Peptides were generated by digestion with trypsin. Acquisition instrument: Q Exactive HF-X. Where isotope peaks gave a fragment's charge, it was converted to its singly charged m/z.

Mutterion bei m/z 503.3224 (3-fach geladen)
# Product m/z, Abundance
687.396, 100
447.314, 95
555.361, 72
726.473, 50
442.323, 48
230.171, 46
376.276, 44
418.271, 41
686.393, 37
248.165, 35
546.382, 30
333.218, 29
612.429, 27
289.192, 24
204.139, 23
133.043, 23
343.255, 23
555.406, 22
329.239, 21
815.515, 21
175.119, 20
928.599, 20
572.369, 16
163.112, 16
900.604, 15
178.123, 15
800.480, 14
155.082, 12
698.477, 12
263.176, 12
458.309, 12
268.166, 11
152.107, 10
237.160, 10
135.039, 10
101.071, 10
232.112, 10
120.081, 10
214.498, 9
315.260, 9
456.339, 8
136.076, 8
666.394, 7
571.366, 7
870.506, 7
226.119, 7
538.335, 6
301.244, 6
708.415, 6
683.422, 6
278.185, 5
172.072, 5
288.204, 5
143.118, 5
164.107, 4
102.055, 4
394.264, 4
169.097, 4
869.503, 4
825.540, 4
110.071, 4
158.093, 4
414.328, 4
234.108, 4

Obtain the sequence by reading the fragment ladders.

Precursor (3+) at m/z 503.3224: neutral mass 1506.945 Da.

The y series is read from the C-terminus and starts from water plus a proton (19.018):
y1 175.119: +156.101 = R
y2 288.204: +113.085 = L/I
y4 458.309: +170.105 = maybe A + V, or G + L/I; order not shown
y5 555.361: +97.052 = P
y6 683.422: +128.061 = Q
Delta (MH+ - last y): 824.53 = a gap (residues unknown)

Reading from the N-terminal end, the b series starts at a proton (1.007):
b1 329.239: +328.232 = V with the terminal +229.16
b2 442.323: +113.084 = L/I
b3 555.406: +113.083 = L/I
b4 612.429: +57.023 = G
b5 726.473: +114.044 = N
b6 825.540: +99.067 = V

What the steps support is [+229.1629]-VLLGNVQP[170.105 Da]LR; they leave the rest open. Each L may be isoleucine.

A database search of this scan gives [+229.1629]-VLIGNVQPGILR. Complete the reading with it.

170.105 = GI (calculated 170.106)
Total: 1506.945 Da calculated, 1506.945 Da from the precursor.

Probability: 0.99
Annotation: {"y5": 555.361, "b5": 726.473, "b2": 442.323, "tag ion": 230.171, "b4": 612.429, "b3": 555.406, "b1": 329.239, "y1": 175.119, "a5": 698.477, "y4": 458.309, "internal PGI": 268.166, "imm(Q)": 101.071, "y6-NH3": 666.394, "y5-NH3": 538.335, "a1": 301.244, "y6": 683.422, "y5²⁺": 278.185, "y2": 288.204, "b6": 825.540, "y1-NH3": 158.093, "a2": 414.328}